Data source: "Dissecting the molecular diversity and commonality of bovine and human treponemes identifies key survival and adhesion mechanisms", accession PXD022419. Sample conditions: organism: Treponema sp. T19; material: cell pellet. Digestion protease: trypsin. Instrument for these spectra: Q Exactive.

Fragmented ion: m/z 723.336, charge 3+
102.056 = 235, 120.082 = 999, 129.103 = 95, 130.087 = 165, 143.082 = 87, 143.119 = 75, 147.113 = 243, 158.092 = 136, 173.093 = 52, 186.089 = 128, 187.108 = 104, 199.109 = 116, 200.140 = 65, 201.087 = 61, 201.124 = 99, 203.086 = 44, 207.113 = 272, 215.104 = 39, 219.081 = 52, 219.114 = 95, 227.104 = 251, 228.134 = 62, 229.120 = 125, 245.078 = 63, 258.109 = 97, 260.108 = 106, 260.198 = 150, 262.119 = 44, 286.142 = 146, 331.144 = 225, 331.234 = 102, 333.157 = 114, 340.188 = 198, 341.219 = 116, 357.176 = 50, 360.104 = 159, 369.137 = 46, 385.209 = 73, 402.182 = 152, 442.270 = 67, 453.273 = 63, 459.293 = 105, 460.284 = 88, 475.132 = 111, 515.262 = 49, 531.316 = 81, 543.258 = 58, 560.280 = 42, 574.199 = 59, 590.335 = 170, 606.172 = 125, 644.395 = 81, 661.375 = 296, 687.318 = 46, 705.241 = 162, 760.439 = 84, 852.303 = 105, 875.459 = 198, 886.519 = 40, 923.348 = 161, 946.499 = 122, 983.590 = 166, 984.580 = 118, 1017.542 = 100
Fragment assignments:
- y1, 147.113
- y2, 260.198
- y3, 331.234
- y4, 459.293
- y5, 590.335
- y6, 661.375
- y7, 760.439
- y8, 875.459
- y9, 946.499
- y10, 1017.542
- b5, 606.172
- b6, 705.241
- b7, 852.303
- b8, 923.348
- y1-H2O, 129.103
- y1-NH3, 130.087
- y4-NH3, 442.270
- a2, 219.081
- int. AA, 143.082
- int. EA-CO, 173.093
- int. DV-CO, 187.108
- int. EA, 201.087
- int. VE-CO, 201.124
- int. AM, 203.086
- int. DV, 215.104
- int. FA, 219.114
- int. VE, 229.120
- int. DE, 245.078
- int. AAD, 258.109
- int. MQ, 260.108
- int. ADV, 286.142
- int. AMQ, 331.144
- int. AADV, 357.176
- int. DDE, 360.104
- int. AMQA, 402.182
- int. DDED, 475.132
- immonium E, 102.056
- immonium F, 120.082
Match: MDDEDVFAVEAADVAMQAIK
Estimated probability: 99%
Chemical formula: C92H146N22O34S2; Calculated monoisotopic mass: 2166.9813 Da; Matched intensity: 68%; Backbone bonds with an ion: 14 of 19; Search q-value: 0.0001; Protein match: Malate dehydrogenase (Oxaloacetate-decarboxylating) (HMPREF9195_00503, A0AA87NTG2)